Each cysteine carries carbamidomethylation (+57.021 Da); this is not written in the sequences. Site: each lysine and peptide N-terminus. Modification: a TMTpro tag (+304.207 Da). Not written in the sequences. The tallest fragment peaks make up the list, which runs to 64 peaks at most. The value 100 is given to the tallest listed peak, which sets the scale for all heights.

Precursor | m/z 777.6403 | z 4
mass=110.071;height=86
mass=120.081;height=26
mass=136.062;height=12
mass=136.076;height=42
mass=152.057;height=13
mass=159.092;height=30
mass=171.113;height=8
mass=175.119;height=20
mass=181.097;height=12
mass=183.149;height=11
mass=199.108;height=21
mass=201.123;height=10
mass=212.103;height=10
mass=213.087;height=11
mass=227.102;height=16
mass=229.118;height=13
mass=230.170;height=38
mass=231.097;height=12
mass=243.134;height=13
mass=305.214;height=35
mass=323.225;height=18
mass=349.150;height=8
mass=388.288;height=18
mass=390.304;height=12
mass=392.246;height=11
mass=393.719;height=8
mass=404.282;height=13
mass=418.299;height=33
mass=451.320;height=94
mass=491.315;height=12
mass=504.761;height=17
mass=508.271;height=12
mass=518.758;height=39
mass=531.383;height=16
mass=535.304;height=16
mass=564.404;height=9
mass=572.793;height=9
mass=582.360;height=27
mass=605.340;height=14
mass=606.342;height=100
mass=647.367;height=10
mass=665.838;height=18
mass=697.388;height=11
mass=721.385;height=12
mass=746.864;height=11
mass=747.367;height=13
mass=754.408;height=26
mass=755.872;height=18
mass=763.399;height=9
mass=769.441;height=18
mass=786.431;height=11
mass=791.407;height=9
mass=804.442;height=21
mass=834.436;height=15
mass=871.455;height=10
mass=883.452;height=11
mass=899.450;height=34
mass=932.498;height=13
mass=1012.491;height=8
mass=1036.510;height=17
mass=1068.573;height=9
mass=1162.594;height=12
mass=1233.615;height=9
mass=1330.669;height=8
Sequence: SVDPTQTEYQGMIEIVEEGDMK - 0.99
Mass error: -0.5 ppm; Intensity explained: 35%; Protein match: Cold shock domain-containing protein E1 (CSDE1, O75534); Protein positions: 607-628; Taxon: Homo sapiens; Observed mass: 3106.532 Da; Residues whose order the peaks leave open: P4-T5, T7-E8, Y9-V16
Assigned peaks: imm Y 136.076, cleaved tag 305.214, internal-YQG 349.150, b1+ 392.246, y1+ 451.320, b2+ 491.315, y2+ 582.360, b3+ 606.342, y3+ 697.388, y4+ 754.408, b5-H2O+ 786.431, b5+ 804.442, y5+ 883.452, b6+ 932.498, y6+ 1012.491, b8+ 1162.594

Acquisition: Organism of origin: Homo sapiens. Digested with trypsin. For these measurements the instrument was Orbitrap Exploris 480 and fragmentation was done by HCD.